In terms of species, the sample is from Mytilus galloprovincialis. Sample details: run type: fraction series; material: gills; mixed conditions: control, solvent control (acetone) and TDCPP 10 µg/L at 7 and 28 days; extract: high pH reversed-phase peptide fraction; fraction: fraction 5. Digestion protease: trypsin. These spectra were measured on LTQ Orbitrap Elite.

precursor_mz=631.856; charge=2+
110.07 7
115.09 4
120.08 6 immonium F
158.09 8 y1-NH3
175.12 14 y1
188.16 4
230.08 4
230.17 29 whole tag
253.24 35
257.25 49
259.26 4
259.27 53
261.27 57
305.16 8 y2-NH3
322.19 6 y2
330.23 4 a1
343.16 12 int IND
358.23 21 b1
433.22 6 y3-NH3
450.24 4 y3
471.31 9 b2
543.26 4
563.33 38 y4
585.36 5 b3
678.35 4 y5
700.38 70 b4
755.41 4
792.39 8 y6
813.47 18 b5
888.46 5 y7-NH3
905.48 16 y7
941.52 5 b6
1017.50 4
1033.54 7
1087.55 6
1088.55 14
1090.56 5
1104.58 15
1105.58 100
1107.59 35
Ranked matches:
* (tmt)-QINDLQFR (prob. 99%)
Modifications: a TMT 6/10/11-plex tag on the N-terminus; Formula: C53[13C]4H92N15[15N]O16; Calculated monoisotopic mass: 1261.6982 Da; Intensity explained: 42%; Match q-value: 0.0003; Source protein: Heparan sulfate proteoglycan 2 (Perlecan) (MGAL_10B082162, A0A8B6H9R0)